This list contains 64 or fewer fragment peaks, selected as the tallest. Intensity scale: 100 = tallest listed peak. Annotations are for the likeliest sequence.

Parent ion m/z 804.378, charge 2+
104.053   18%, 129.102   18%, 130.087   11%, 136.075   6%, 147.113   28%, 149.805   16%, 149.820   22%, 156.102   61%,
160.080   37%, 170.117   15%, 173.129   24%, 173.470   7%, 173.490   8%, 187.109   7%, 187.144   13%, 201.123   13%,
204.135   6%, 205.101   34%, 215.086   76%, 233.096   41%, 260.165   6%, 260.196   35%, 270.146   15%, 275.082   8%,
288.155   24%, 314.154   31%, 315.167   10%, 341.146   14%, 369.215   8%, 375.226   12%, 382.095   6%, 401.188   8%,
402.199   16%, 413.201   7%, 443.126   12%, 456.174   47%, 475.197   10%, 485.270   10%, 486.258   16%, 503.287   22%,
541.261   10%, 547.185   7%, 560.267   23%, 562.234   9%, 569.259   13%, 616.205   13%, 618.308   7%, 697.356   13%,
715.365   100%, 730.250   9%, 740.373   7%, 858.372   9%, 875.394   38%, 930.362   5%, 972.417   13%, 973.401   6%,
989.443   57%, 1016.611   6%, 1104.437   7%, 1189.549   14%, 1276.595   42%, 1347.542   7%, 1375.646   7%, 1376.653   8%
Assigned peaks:
immonium M 104.053
y1-H2O 129.102
y1-NH3 130.087
y1 147.113
TV-CO internal 173.129
VS internal 187.109
TV internal 201.123
a2 205.101
b2-H2O 215.086
b2 233.096
y2 260.196
SK(+72.02)-H2O internal 270.146
NC(+57.02) internal 275.082
SK(+72.02) internal 288.155
b3-H2O 314.154
K(+72.02)N internal 315.167
PDQ internal 341.146
y3 375.226
b4-H2O 401.188
SK(+72.02)N internal 402.199
PDQD internal 456.174
K(+72.02)NC(+57.02) internal 475.197
y4-H2O 485.270
y4-NH3 486.258
y4 503.287
SK(+72.02)NC(+57.02) internal 562.234
PDQDL internal 569.259
y5 618.308
y6-H2O 697.356
y6 715.365
y7-NH3 858.372
y7 875.394
b8-H2O 972.417
b8-NH3 973.401
y8 989.443
y9 1189.549
y10 1276.595
y11 1375.646
y11 iso1 1376.653
Call: MTVSK(+72.02)NC(+57.02)PDQDLK 0.90
Molecular formula: C65H110N18O25S2
Theoretical neutral mass: 1606.7331 Da
Matched intensity: 73%
Backbone bonds with an ion: 11 of 12
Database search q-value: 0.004
Protein match: Calcium-dependent secretion activator 1 (Cadps, Q80TJ1)
Location: 495-507
Taxon: Mus musculus

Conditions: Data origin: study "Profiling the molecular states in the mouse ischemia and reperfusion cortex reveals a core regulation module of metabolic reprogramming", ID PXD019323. The biological source of the sample is Mus musculus. The digestion used trypsin. These are HCD spectra acquired on Q Exactive Plus.